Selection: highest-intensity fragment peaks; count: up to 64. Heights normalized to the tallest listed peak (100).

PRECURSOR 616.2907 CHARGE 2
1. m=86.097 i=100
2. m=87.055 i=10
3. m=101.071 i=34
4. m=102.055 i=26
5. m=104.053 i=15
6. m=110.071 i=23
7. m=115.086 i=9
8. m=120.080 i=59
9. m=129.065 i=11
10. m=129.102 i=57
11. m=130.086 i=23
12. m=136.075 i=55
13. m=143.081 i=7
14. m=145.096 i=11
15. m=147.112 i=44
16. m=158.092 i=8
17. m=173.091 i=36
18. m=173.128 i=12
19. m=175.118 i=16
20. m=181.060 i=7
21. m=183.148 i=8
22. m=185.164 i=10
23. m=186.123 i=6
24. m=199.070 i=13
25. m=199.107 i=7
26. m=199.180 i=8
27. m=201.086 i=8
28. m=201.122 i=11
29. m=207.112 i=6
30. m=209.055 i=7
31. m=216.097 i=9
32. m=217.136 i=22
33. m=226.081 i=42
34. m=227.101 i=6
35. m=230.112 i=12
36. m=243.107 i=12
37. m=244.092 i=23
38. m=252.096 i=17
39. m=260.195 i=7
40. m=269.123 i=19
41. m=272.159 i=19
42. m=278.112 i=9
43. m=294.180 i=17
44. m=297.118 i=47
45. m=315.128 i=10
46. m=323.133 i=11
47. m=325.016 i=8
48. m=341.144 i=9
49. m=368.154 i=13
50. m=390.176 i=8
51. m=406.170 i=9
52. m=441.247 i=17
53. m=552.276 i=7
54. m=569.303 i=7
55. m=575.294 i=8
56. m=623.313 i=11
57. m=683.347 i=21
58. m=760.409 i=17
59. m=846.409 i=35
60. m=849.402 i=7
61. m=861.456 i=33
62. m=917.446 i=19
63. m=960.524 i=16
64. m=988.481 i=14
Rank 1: ENAAYNQFFK - high
Modified residues: none
Calculated monoisotopic mass: 1230.5669 Da
Error: -0.1 ppm
Matched intensity: 54%
Bonds covered: 8 of 9
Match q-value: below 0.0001
Measured neutral mass: 1230.567 Da
What each peak is: 87.055 N immonium, 101.071 Q immonium, 102.055 a1, 115.086 internal AA-CO, 120.080 F immonium, 129.102 y1-H2O, 130.086 y1-NH3, 136.075 Y immonium, 143.081 internal AA, 147.112 y1, 216.097 a2, 226.081 b2-H2O, 243.107 internal NQ, 244.092 b2, 278.112 internal YN, 294.180 y2, 297.118 b3-H2O, 315.128 b3, 368.154 b4-H2O, 390.176 internal NQF, 406.170 internal YNQ, 441.247 y3, 552.276 y4-NH3, 569.303 y4, 683.347 y5, 846.409 y6, 917.446 y7, 988.481 y8
Another precursor seems to contribute: TAVVTGAVMGIGR, 2+, precursor 616.34. Ions: 173.091 b2, 175.118 y1, 272.159 b3, 760.409 y8, 861.456 y9, 960.524 y10

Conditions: Organism of origin: Sparus aurata. Recorded for this sample: material: skin mucus; treatment: hypoxia. The sample was digested using trypsin. Source instrument: Q Exactive.